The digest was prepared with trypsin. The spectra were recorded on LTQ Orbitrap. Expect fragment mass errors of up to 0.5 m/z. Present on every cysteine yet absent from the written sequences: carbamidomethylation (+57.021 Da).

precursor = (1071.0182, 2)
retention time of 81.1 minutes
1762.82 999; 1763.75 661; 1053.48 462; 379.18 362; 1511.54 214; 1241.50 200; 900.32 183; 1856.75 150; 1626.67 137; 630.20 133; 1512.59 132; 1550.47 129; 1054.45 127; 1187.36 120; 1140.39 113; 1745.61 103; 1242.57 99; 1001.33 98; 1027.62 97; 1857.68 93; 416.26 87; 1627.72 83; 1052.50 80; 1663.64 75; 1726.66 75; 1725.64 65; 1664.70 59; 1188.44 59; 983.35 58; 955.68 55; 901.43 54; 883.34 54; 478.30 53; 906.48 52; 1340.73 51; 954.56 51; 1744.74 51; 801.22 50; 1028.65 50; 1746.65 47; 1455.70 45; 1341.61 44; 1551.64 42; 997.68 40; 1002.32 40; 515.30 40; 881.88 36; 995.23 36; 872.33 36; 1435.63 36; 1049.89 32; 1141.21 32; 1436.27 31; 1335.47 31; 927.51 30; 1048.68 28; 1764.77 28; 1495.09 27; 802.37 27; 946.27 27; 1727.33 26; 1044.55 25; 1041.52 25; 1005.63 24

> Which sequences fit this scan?
FHMVDGNVTGEFTDLVPEK[Label:13C(6)] - high

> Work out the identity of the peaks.
1762.82,b16
1763.75,b16 13C
379.18,y3
1511.54,y14
1241.50,y11
900.32,b8
1856.75,y17
1626.67,y15
630.20,b5
1512.59,y14 13C
1550.47,b14
1187.36,b11
1140.39,y10
1745.61,b16-NH3
1242.57,y11 13C
1001.33,b9
1857.68,y17 13C
1627.72,y15 13C
1663.64,b15
1726.66,y16 13C
1725.64,y16
1664.70,b15 13C
1188.44,b11 13C
983.35,b9-H2O
901.43,b8 13C
883.34,b8-NH3
478.30,y4
1340.73,y12
954.56,y8
1744.74,b16-H2O
801.22,b7
1746.65,b16-NH3 13C
1341.61,y12 13C
1551.64,b14 13C
1002.32,b9 13C
872.33,a8
1435.63,b13
1141.21,y10 13C
802.37,b7 13C

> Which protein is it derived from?
Activator of 90 kDa heat shock protein ATPase homolog 1 (Ahsa1, Q8BK64), residues 250 to 268.

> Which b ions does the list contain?
b5, b7, b8, b9, b11, b13, b14, b15 and b16.

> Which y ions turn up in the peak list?
y3, y4, y8, y10, y11, y12, y14, y15, y16 and y17.